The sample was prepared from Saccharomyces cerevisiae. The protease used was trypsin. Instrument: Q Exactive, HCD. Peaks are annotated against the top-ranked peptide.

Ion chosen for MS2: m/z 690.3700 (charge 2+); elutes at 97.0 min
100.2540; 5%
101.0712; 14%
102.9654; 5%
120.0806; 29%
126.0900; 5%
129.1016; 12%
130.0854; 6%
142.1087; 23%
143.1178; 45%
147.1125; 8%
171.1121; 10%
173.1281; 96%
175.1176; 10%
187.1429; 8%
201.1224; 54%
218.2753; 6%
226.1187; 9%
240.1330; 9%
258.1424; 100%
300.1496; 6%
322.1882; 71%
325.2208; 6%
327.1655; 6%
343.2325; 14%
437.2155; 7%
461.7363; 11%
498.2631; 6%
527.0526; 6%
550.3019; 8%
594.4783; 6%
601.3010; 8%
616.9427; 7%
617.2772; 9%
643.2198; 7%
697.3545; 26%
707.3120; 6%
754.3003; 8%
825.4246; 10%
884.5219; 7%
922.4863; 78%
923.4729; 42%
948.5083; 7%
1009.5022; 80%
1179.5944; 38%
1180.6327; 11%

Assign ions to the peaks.
b3 258.14
a2 173.13
y8 1009.50
y7 922.49
y2 322.19
b2 201.12
internal LG-CO 143.12
y10 1179.59
immonium F 120.08
y5 697.35
immonium Q 101.07
y7 2+ 461.74
y6 825.42
internal LG 171.11
y1 175.12
b3-H2O 240.13
internal PQ 226.12
y4 550.30
y3 437.22

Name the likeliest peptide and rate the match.
  SLGISPQFLDFR [99%]

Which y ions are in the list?
y1, y2, y3, y4, y5, y6, y7, y8 and y10.